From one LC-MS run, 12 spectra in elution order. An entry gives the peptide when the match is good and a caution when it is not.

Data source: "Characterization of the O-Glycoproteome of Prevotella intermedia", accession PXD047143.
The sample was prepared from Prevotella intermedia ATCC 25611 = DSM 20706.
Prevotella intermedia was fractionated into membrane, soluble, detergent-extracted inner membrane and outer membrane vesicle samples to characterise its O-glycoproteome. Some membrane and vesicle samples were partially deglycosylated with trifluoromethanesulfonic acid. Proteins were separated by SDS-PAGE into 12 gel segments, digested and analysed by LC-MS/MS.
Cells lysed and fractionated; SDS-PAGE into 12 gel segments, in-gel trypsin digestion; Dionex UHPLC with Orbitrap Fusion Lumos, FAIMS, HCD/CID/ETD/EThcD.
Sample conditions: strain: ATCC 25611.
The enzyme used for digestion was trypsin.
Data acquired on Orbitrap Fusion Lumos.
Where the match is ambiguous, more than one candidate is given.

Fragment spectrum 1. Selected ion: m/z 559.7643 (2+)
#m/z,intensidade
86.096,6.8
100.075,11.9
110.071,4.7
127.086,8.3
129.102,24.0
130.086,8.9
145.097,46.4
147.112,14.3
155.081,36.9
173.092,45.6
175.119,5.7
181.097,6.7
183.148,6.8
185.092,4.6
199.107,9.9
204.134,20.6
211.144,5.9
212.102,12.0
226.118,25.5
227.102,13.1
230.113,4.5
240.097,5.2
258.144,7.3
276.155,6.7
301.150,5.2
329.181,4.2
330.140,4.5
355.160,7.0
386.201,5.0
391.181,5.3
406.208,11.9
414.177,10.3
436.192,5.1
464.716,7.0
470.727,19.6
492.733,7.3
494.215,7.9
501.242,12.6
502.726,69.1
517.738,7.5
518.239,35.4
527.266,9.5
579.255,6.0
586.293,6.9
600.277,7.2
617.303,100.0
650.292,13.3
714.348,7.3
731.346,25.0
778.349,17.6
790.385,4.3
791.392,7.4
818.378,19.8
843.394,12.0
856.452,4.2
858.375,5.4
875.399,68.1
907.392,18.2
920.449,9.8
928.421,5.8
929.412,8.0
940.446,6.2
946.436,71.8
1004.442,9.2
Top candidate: ATAGSNPNW[+15.9949]GK [medium, 75%]
Fragment matches:
ion	m/z
y1-H2O	129.102
y1-NH3	130.086
a2	145.097
y1	147.112
b2-H2O	155.081
b2	173.092
y2	204.134
int NP	212.102
b3-H2O	226.118
int TAG	230.113
b4	301.150
int AGSN	330.140
y3	406.208
int PNW[+15.9949]	414.177
y9-H2O²⁺	464.716
y5-NH3	600.277
y5	617.303
y6	731.346
y7	818.378
y8-NH3	858.375
y8	875.399
y9-H2O	928.421
y9-NH3	929.412
y9	946.436

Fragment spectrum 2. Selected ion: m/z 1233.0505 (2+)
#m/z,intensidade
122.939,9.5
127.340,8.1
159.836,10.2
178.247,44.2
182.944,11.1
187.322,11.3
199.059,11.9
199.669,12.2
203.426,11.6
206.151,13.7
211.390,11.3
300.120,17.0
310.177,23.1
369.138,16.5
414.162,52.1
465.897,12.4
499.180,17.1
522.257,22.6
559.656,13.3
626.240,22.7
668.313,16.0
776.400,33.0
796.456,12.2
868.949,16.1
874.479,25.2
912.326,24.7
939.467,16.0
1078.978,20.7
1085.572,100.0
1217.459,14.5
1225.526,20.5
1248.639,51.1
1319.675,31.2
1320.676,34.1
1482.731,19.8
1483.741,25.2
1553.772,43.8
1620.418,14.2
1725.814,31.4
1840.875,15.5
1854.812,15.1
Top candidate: PSDNPDNGDAYAYPNPVRPDYK [high, 99%]
Fragment matches:
ion	m/z
b3	300.120
y2	310.177
b4	414.162
int PDNGD	499.180
y4	522.257
b6	626.240
y7	874.479
b9	912.326
y9	1085.572
b12	1217.459
y10	1248.639
y11	1319.675
y11+i	1320.676
y12	1482.731
y12+i	1483.741
y13	1553.772
y15	1725.814

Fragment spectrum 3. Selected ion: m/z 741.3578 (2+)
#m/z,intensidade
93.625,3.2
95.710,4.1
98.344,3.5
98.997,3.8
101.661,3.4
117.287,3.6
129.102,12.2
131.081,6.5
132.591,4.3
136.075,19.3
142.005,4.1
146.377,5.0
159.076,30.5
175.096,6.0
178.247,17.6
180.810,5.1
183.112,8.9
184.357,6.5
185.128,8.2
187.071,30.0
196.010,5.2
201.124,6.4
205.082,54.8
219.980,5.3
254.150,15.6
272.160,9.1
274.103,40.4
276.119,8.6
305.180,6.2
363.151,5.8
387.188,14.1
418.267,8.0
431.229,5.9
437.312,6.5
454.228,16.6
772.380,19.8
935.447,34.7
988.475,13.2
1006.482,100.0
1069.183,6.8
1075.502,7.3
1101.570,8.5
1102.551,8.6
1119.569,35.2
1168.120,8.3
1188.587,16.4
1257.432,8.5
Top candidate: KTLAENDYALSADA [fairly high, 90%]
Fragment matches:
ion	m/z
int SA-CO	131.081
imm(Y)	136.075
int SA	159.076
int LS-H2O	183.112
int LA	185.128
y2-H2O	187.071
int LS	201.124
y2	205.082
int ALS-H2O	254.150
int ALS	272.160
int SAD	274.103
y3	276.119
y4	363.151
int LSAD	387.188
b7	772.380
b8	935.447
b9-H2O	988.475
b9	1006.482
b10	1119.569
b11-H2O	1188.587

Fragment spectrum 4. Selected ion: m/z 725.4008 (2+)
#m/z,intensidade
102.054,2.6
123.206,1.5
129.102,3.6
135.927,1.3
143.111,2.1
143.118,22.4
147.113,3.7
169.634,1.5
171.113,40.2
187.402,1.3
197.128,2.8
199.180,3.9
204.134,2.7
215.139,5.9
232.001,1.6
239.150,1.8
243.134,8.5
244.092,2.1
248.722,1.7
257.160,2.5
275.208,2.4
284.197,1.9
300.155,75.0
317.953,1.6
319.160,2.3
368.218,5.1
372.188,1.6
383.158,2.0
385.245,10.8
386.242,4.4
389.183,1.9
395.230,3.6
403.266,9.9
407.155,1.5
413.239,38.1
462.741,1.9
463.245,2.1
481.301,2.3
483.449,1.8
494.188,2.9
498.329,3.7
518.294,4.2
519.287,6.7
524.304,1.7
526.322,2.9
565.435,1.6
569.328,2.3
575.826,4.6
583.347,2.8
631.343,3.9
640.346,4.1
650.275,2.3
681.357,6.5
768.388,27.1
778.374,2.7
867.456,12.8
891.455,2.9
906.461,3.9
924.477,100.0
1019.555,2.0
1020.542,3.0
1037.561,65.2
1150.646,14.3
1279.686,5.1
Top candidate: GLLELKDIIKVR + an iron(III) ion in place of three protons (+52.911 Da) (site open) [very low, 35%]
Fragment matches:
ion	m/z
imm(E)	102.054
a2	143.118
b2	171.113
int LE-CO	215.139
int LE	243.134
y2-NH3	257.160
b3	284.197
a4	385.245
b4-H2O	395.230
b4	413.239
y7²⁺	462.741
y7²⁺+i	463.245
a5	498.329
y8²⁺	519.287
b5	526.322
y10-H2O²⁺	631.343
y10²⁺	640.346
y6-H2O	778.374
y7-H2O	906.461
y7	924.477
y8-H2O	1019.555
y8-NH3	1020.542
y8	1037.561
y10	1279.686

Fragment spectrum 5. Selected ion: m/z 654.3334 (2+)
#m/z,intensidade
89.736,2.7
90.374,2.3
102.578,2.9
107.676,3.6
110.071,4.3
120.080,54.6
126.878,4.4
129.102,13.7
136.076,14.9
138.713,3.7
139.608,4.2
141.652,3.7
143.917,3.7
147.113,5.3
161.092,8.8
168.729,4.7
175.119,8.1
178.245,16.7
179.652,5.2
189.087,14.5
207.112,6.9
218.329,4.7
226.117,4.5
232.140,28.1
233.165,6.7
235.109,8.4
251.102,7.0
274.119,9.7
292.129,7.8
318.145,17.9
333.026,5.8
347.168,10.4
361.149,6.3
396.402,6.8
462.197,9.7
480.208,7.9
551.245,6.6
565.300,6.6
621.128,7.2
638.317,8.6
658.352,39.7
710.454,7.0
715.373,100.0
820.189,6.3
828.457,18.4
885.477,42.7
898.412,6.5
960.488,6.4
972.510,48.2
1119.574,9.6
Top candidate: unknown

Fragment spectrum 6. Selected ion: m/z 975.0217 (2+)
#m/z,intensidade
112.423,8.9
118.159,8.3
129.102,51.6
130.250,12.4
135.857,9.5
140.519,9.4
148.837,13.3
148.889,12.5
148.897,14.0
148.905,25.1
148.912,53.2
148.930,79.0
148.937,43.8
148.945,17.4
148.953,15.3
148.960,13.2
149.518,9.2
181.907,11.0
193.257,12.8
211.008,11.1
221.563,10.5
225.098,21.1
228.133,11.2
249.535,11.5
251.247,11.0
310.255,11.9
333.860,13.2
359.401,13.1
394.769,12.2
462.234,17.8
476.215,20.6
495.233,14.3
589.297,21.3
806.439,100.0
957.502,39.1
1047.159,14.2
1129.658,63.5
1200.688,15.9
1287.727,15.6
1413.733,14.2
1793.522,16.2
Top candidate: EFKGEASAPIIP[+15.9949]SFQIAK [very low, 35%]
Fragment matches:
ion	m/z
y1-H2O	129.102
b4	462.234
int P[+15.9949]SFQ	476.215
int P[+15.9949]SFQI	589.297
y7	806.439
y10	1129.658
y11	1200.688
y12	1287.727

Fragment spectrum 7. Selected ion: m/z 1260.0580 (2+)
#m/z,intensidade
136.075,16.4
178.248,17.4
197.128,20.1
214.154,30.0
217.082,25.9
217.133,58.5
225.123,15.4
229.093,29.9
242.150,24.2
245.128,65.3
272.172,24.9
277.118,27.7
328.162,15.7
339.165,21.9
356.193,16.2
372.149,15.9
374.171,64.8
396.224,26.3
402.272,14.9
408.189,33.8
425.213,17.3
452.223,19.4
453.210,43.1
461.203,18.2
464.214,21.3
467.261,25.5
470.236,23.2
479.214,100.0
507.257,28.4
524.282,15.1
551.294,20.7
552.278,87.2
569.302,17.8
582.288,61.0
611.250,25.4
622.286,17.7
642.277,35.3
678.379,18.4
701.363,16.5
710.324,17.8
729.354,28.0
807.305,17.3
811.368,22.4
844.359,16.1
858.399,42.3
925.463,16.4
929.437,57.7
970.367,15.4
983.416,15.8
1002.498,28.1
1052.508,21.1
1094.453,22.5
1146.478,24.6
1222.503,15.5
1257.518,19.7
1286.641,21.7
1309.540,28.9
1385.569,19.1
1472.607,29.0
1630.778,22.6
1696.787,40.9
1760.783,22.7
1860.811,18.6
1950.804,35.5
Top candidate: QLNNVSGASSLNDNHYYYPFES [fairly high, 90%]
Fragment matches:
ion	m/z
imm(Y)	136.075
a2	214.154
y2-H2O	217.082
b2-NH3	225.123
b2	242.150
int NNV	328.162
b3-NH3	339.165
b3	356.193
int PFE	374.171
int YPF	408.189
b4-H2O	452.223
b4-NH3	453.210
y4-H2O	461.203
b4	470.236
y4	479.214
b5-H2O	551.294
b5-NH3	552.278
b5	569.302
y5	642.277
b17-NH3	1860.811
y17	1950.804

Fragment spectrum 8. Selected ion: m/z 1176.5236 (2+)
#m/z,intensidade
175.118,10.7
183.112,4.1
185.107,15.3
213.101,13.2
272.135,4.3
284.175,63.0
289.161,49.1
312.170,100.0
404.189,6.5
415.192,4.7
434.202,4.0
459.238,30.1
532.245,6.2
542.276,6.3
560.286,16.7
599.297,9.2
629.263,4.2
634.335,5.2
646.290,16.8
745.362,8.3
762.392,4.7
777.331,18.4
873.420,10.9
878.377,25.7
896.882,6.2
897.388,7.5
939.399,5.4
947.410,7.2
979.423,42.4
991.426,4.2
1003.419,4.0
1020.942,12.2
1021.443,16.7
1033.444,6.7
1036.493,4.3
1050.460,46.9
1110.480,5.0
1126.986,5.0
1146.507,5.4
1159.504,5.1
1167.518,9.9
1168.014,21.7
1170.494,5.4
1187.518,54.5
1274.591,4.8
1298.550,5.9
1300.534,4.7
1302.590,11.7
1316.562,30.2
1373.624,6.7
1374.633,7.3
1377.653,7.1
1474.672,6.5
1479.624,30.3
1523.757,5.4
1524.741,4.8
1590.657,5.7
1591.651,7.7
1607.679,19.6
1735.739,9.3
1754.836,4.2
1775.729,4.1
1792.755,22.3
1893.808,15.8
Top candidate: [+26.0157]-VWFTGQQYEHATTMNQDNR [medium, 75%]
Fragment matches:
ion	m/z
y1	175.118
y2-NH3	272.135
a2	284.175
y2	289.161
b2	312.170
y3	404.189
int TGQQ	415.192
int FTGQ	434.202
b3	459.238
y4	532.245
b4-H2O	542.276
b4	560.286
b5-H2O	599.297
y5-NH3	629.263
y5	646.290
b6	745.362
y6	777.331
b7	873.420
y7	878.377
y15²⁺	896.882
y15²⁺+i	897.388
y16²⁺	947.410
y8	979.423
y17²⁺	1020.942
y17²⁺+i	1021.443
b8	1036.493
y9	1050.460
precursor-H2O²⁺	1167.518
precursor-NH3²⁺	1168.014
y10-NH3	1170.494
y10	1187.518
a10	1274.591
y11-H2O	1298.550
b10	1302.590
y11	1316.562
b11	1373.624
b11+i	1374.633
b12	1474.672
y12	1479.624
y13-NH3	1590.657
y13-NH3+i	1591.651
y13	1607.679
y14	1735.739
y15-NH3	1775.729
y15	1792.755
y16	1893.808

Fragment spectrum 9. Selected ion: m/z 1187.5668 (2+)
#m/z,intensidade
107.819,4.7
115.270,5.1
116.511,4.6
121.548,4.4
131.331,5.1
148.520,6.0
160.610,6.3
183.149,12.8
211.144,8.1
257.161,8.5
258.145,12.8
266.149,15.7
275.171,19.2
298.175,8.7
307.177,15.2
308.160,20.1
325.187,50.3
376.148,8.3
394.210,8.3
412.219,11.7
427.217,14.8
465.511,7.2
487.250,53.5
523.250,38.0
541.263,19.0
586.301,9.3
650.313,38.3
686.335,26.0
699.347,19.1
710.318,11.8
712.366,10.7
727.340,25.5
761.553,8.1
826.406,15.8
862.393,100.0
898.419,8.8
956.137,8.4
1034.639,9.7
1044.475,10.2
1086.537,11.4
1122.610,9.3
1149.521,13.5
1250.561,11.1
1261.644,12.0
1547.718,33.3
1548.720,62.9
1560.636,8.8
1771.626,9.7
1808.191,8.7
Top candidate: NPISEWVPISTATDPDYPDQK via the M+1 peak [high, 99%]
Fragment matches:
ion	m/z
int PI-CO	183.149
int PI	211.144
y2-H2O	257.161
y2-NH3	258.145
y2	275.171
int PIS	298.175
b3-H2O	307.177
b3-NH3	308.160
b3	325.187
int PDY	376.148
b4-H2O	394.210
b4	412.219
int PISE	427.217
y4	487.250
b5-H2O	523.250
b5	541.263
y5	650.313
a6	699.347
b6-NH3	710.318
int PISEWV	712.366
b6	727.340
b7	826.406
y7	862.393
y11	1250.561
y14	1547.718
y14+i	1548.720

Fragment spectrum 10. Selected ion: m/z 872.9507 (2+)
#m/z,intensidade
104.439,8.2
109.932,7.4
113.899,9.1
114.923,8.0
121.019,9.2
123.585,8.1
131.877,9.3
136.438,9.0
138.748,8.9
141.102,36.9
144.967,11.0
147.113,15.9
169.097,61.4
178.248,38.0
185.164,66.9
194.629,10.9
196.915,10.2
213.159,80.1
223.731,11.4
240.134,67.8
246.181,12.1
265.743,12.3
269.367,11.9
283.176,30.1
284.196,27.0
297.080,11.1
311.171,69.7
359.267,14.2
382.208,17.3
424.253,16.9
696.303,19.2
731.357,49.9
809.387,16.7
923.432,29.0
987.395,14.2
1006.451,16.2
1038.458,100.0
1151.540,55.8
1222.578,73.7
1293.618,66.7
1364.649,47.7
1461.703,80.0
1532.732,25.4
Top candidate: VIAPAAAIDNLC[+119.0041]DLVK [fairly high, 85%]
Fragment matches:
ion	m/z
int AP-CO	141.102
y1	147.113
int AP	169.097
a2	185.164
b2	213.159
int APA	240.134
y2	246.181
b3	284.196
int APAA	311.171
y3	359.267
int PAAAI	424.253
y5	696.303
y13²⁺	731.357
y6	809.387
y7	923.432
y8	1038.458
y9	1151.540
y10	1222.578
y11	1293.618
y12	1364.649
y13	1461.703
y14	1532.732

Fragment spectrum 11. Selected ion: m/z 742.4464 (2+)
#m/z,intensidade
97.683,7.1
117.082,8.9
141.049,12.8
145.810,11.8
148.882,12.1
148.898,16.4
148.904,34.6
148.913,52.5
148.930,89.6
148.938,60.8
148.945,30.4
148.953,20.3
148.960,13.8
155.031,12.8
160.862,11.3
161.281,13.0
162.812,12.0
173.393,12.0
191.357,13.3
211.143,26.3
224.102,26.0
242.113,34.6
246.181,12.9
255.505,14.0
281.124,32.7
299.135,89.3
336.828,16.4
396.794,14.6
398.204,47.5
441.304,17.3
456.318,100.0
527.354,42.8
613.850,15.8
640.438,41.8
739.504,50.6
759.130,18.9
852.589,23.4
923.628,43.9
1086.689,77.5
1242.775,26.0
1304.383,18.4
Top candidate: [+42.0106]-AQGVYALVIAPIVK [fairly high, 85%]
Fragment matches:
ion	m/z
int PI	211.143
b2-H2O	224.102
b2	242.113
y2	246.181
b3-H2O	281.124
b3	299.135
b4	398.204
y4	456.318
y5	527.354
y6	640.438
y7	739.504
y8	852.589
y9	923.628
y10	1086.689
y12	1242.775

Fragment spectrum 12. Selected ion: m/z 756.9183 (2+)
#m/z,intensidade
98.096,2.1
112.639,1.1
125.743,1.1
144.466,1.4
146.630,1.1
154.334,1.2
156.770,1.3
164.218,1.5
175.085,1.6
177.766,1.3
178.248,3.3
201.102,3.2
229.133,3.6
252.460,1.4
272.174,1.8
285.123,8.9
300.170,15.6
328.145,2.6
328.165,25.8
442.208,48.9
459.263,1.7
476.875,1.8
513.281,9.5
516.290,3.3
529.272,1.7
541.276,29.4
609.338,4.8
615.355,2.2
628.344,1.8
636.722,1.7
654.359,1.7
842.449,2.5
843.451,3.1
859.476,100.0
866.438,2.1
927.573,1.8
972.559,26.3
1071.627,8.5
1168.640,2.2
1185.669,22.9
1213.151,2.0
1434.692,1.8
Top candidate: [+42.0106]-VWNVIPFVGAGVGR [fairly high, 85%]
Fragment matches:
ion	m/z
a2	300.170
b2	328.165
b3	442.208
y5	459.263
a4	513.281
y6	516.290
int PFVGAG	529.272
b4	541.276
y7	615.355
b5	654.359
y9-NH3	842.449
y9	859.476
y10	972.559
y11	1071.627
y12-NH3	1168.640
y12	1185.669